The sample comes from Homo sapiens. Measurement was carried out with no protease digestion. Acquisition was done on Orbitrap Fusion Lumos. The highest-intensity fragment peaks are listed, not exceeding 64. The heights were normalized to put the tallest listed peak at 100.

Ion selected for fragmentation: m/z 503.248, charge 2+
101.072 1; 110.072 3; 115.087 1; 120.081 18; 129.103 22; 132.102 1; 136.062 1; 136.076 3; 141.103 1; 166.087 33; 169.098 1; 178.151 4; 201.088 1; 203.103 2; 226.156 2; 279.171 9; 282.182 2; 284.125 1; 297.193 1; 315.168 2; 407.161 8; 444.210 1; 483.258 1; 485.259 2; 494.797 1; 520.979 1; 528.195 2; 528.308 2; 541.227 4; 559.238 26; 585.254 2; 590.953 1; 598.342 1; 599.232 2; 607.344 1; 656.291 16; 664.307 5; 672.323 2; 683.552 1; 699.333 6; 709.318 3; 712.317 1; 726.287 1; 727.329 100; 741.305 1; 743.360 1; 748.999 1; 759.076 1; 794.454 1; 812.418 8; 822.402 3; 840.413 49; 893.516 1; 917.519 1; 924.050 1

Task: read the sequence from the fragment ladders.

Neutral precursor mass: 1004.481 Da, from m/z 503.248 at charge 2+.

The b series goes from the N-terminus, and its starting value is a proton (1.007):
b 315.168: +314.161 = a gap, perhaps K + W
b 444.210: +129.042 = E
b 559.238: +115.028 = D
b 656.291: +97.053 = P
b 727.329: +71.038 = A
b 840.413: +113.084 = L/I
From the end of the b ladder to the whole peptide (MH+, less water): 147.07 = F

Putting the steps together: [314.161 Da]EDPALF. This is not a full sequence. Each L may be isoleucine.

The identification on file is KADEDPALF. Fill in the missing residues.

314.161: KAD, 314.159 by calculation
The whole peptide comes to 1004.481 Da, against 1004.481 measured.

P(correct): 99%
Interpreted peaks: imm(F) = 120.081 | internal PA-CO = 141.103 | y(1) = 166.087 | internal PA = 169.098 | y(2) = 279.171 | internal PAL = 282.182 | internal DPA = 284.125 | b(3) = 315.168 | b(4) = 444.210 | b(5)-H2O = 541.227 | b(5) = 559.238 | b(6) = 656.291 | a(7) = 699.333 | b(7)-H2O = 709.318 | b(7) = 727.329 | a(8) = 812.418 | b(8)-H2O = 822.402 | b(8) = 840.413